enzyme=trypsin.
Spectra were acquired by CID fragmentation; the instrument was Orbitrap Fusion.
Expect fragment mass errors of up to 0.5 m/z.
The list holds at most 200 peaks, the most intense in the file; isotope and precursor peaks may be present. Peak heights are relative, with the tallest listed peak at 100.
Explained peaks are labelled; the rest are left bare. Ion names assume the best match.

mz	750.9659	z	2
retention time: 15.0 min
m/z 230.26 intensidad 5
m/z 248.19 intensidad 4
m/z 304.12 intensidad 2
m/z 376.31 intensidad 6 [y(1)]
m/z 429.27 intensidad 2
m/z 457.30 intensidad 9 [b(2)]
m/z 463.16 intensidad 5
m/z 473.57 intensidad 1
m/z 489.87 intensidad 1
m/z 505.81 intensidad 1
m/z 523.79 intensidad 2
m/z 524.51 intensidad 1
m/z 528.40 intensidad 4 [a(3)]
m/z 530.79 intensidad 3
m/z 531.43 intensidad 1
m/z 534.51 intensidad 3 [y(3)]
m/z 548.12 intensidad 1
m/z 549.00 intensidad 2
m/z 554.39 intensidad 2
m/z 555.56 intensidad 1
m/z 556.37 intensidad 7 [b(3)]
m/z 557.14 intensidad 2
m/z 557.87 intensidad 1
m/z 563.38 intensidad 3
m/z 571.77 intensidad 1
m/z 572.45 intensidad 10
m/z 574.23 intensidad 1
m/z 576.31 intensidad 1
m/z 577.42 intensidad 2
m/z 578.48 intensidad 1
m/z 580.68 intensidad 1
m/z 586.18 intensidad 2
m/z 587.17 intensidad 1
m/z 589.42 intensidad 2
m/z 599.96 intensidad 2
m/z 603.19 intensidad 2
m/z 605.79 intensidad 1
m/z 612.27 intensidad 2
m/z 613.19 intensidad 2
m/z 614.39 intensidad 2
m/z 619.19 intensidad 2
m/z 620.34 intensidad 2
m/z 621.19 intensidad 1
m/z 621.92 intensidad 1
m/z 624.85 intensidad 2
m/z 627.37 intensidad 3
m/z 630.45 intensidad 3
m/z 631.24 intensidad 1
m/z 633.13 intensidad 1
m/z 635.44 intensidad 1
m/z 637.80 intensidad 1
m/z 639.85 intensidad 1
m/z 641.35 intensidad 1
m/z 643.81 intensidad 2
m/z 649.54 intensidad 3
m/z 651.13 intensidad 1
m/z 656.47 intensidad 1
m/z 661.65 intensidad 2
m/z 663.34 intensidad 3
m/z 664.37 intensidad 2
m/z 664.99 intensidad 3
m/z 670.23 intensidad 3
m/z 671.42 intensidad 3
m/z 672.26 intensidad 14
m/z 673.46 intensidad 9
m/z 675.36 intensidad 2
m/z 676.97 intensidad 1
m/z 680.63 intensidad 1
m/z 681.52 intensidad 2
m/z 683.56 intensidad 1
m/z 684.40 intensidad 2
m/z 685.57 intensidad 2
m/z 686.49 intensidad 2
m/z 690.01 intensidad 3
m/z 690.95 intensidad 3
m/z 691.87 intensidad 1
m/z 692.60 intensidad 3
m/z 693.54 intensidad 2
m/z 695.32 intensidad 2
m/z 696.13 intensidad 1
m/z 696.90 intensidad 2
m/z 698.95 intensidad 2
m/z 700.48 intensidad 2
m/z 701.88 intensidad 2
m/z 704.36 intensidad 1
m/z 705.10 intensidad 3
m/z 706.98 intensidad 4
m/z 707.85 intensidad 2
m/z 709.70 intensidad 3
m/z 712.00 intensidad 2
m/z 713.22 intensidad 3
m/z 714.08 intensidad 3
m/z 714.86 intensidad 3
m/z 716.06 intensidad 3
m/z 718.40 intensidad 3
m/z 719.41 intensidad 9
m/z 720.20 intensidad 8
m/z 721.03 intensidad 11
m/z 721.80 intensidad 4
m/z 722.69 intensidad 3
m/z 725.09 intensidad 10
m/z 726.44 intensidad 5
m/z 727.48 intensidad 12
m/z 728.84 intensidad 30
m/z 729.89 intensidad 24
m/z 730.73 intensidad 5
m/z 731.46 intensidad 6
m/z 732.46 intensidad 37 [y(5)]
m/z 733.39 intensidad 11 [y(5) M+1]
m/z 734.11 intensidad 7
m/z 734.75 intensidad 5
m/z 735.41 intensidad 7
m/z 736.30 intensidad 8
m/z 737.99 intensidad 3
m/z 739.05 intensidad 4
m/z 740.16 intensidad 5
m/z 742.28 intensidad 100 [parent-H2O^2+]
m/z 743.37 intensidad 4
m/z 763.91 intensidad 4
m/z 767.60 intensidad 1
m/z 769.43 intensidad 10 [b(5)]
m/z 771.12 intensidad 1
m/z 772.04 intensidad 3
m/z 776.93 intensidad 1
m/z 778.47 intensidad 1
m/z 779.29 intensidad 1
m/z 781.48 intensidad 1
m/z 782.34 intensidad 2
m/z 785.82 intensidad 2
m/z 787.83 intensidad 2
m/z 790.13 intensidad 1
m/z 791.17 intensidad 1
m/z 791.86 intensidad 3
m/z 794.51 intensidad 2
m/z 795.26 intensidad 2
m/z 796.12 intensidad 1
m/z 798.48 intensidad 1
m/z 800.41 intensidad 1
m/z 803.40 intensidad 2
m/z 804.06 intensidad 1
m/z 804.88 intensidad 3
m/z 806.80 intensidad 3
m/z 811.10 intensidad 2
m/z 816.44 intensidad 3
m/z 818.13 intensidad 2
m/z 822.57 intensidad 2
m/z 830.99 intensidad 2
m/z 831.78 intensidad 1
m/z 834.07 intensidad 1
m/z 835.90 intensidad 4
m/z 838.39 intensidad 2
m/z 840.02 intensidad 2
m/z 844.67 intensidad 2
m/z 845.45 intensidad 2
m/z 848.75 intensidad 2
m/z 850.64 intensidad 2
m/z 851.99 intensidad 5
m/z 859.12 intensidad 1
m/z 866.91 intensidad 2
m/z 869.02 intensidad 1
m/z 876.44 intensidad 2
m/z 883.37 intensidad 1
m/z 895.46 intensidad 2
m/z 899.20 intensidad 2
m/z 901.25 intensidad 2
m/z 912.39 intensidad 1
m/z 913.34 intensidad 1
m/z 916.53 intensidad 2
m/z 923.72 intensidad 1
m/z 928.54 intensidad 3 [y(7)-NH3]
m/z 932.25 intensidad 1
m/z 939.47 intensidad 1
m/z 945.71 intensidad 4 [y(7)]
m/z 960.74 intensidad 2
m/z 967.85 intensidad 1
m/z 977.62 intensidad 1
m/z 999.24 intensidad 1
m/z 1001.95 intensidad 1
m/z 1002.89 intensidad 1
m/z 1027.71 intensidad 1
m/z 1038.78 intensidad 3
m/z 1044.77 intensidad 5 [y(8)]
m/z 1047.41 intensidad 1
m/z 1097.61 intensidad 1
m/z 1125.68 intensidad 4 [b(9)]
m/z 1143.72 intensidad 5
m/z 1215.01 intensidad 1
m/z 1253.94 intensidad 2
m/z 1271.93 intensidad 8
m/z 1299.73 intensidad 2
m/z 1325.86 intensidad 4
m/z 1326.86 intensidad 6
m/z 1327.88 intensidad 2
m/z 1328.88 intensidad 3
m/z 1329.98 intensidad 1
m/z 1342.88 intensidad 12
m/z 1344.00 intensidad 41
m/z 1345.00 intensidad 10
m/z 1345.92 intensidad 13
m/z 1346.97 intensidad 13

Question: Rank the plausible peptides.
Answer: (tmt)-GK(ac)VGRPTASK(tmt)
Certainty: almost certain, 98%

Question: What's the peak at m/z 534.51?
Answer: For m/z 534.51, the assignment is y(3): the last 3 residues (ASK), charge 1+.

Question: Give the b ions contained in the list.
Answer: b2, b3, b5 and b9.

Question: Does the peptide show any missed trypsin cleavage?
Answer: It has none.

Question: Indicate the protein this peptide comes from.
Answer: Nuclear ubiquitous casein and cyclin-dependent kinase substrate 1 (NUCKS1, Q9H1E3), residues 187 to 196.